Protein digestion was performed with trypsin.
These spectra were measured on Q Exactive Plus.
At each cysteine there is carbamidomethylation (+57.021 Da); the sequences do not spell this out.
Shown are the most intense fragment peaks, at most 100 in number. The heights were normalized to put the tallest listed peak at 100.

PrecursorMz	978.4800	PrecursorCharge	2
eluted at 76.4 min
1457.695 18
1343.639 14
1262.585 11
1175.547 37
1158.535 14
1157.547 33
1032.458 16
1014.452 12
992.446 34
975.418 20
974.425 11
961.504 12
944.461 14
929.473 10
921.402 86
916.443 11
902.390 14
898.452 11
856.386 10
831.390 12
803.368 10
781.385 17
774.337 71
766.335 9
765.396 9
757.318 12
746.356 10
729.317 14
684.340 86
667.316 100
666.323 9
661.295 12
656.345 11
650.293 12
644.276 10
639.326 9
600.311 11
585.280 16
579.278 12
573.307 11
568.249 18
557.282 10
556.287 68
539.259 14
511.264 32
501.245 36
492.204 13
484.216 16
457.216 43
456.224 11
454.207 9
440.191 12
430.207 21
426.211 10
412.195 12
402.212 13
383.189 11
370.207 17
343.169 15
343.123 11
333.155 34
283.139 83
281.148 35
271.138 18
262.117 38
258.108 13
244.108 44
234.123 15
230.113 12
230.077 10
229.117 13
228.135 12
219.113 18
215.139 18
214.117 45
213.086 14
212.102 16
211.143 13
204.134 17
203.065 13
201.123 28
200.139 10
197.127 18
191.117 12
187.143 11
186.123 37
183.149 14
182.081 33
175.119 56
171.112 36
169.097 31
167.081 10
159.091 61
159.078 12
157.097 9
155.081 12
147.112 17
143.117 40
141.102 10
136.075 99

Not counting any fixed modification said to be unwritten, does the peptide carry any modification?
No.

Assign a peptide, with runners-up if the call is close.
WGVNVQPYSGSPANFAVY [0.90]

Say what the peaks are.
{"182.081": "y1", "281.148": "y2", "244.108": "b2", "457.216": "b4", "556.287": "b5", "684.340": "b6", "781.385": "b7", "944.461": "b8", "1175.547": "b11", "1343.639": "b13", "1457.695": "b14", "440.191": "b4-17", "539.259": "b5-17", "666.323": "b6-18", "667.316": "b6-17", "1014.452": "b9-17", "1157.547": "b11-18", "1158.535": "b11-17", "271.138": "int GVN", "283.139": "int PAN", "333.155": "int ANF", "370.207": "int GVNV", "430.207": "int PANF", "501.245": "int PANFA", "600.311": "int PANFAV", "136.075": "Imm-Y", "159.091": "Imm-W"}

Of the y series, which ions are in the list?
y1 and y2.

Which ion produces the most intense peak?
The peak at m/z 667.316 is assigned to b6-17, which represents the first 6 residues (WGVNVQ), charge 1+ after loss of ammonia.